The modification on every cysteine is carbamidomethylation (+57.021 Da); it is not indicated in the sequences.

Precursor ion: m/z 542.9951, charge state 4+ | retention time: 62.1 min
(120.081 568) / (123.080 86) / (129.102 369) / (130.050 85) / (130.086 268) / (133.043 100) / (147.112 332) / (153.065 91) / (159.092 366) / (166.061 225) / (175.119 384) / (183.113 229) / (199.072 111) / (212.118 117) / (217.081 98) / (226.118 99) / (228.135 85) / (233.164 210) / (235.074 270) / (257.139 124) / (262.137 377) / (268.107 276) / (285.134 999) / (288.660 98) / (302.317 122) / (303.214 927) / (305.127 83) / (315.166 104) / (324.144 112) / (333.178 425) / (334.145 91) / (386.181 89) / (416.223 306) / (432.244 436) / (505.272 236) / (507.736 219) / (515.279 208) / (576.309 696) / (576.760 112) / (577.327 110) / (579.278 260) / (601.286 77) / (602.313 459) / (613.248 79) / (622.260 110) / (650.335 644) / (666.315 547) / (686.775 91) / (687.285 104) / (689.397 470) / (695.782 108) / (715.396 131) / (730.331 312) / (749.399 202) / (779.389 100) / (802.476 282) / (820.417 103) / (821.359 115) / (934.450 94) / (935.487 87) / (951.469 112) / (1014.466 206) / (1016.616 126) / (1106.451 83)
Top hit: FHTVRDEECSELSM[+15.9949]VADK
P(correct): 99%
Also possible: -
Mods: oxidation on M14
Molecular formula: C89H141N25O34S2
Share of listed intensity explained: 44%
Backbone bonds with an ion: 10 of 17
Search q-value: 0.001
Precursor neutral mass: 2167.951 Da
Residues whose order the peaks leave open: F1-H2, V4-E8, C9-E11
Interpreted peaks: y1 = 147.11, y2 = 262.14, y3 = 333.18, y4 = 432.24, y5 = 579.28, y6 = 666.32, y7 = 779.39, b2 = 285.13, b3 = 386.18, b8 = 1014.47, b8++ = 507.74, b11++ = 695.78, y1-H2O = 129.10, y1-NH3 = 130.09, y3-H2O = 315.17, y5-CH4SO = 515.28, y6-CH4SO = 602.31, y7-CH4SO = 715.40, b10-H2O++ = 622.26, b11-H2O++ = 686.78, b11-NH3++ = 687.29, a2 = 257.14, Imm-F = 120.08, Imm-C(cam) = 133.04

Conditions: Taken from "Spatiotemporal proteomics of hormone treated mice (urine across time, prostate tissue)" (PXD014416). The analysed material came from Mus musculus. The sample: material: urine; treatment: untreated (before hormone pellet); time: 0 weeks. The sample was digested using trypsin. The instrument was Q Exactive, and the fragmentation method was HCD.